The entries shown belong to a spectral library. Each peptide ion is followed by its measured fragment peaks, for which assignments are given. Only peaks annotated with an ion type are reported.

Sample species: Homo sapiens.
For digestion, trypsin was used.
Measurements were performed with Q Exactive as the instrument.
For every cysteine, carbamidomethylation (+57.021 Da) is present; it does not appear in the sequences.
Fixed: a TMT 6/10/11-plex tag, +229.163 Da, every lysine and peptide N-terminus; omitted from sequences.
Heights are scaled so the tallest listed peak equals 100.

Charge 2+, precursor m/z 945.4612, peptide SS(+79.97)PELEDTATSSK
199.108 3 internal-PE-28
227.102 6 internal-PE
230.170 100 intact tag
289.206 11 a1
317.201 18 b1
340.186 3 internal-PEL
376.275 18 y1
386.223 73 b2-98
456.205 4 a2
463.307 15 y2
466.189 2 b2-18
484.199 5 b2
550.338 19 y3
612.319 5 b4-98
633.372 2 y4-18
651.386 15 y4
710.292 4 b4
722.423 11 y5
725.397 2 b5-98
805.456 3 y6-18
823.470 23 y6
896.470 11 parent-98^2
938.497 9 y7
969.472 5 b7-98
1067.540 8 y8
1180.622 7 y9
1388.706 4 y11-18
1406.715 13 y11
Reliability: 0.99